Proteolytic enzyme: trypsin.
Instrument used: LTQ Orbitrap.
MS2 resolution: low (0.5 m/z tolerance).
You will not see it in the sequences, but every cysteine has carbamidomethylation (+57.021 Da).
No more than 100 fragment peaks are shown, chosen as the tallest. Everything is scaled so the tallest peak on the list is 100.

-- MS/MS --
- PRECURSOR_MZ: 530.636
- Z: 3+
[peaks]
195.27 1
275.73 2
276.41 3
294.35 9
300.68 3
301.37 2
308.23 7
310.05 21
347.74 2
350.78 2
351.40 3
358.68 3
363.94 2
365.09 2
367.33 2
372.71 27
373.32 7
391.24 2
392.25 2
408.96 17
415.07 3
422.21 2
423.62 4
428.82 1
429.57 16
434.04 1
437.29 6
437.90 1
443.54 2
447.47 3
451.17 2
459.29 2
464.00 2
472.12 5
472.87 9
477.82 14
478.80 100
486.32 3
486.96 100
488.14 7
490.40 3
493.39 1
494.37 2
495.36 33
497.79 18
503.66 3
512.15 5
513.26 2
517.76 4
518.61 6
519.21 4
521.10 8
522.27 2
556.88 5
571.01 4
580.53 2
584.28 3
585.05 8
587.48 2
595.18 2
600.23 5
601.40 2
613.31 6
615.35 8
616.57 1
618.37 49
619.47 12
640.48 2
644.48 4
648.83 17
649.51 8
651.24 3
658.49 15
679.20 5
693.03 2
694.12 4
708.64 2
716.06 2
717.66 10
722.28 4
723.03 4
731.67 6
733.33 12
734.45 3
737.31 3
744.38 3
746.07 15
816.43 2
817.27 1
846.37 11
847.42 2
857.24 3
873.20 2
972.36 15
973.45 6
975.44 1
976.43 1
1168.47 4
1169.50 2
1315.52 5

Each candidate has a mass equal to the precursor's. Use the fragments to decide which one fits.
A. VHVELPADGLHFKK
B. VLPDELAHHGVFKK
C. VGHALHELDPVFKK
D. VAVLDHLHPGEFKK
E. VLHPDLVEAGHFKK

Which one? C, VGHALHELDPVFKK.

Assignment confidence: 0.99
Peak assignments: 422.21 -> y3 +FKK; 521.10 -> y4 +V; 618.37 -> y5 +P; 310.05 -> y5 2+; 733.33 -> y6 +D; 846.37 -> y7 +L; 423.62 -> y7 2+; 556.88 -> y9 2+ +HE; 613.31 -> y10 2+ +L; 648.83 -> y11 2+ +A; 717.66 -> y12 2+ +H; 478.80 -> y12 3+; 746.07 -> y13 2+ +G; 497.79 -> y13 3+; 365.09 -> b4; 615.35 -> b6 +LH; 744.38 -> b7 +E; 372.71 -> b7 2+; 857.24 -> b8 +L; 429.57 -> b8 2+; 972.36 -> b9 +D; 486.96 -> b9 2+; 1168.47 -> b11 +PV; 1315.52 -> b12 +F; 658.49 -> b12 2+; 722.28 -> b13 2+ +K; 477.82 -> b9-H2O 2+; 472.87 -> y12-H2O 3+ or y12-NH3 3+; 522.27 -> y4 isotope; 619.47 -> y5 isotope; 734.45 -> y6 isotope; 847.42 -> y7 isotope; 973.45 -> b9 isotope; 1169.50 -> b11 isotope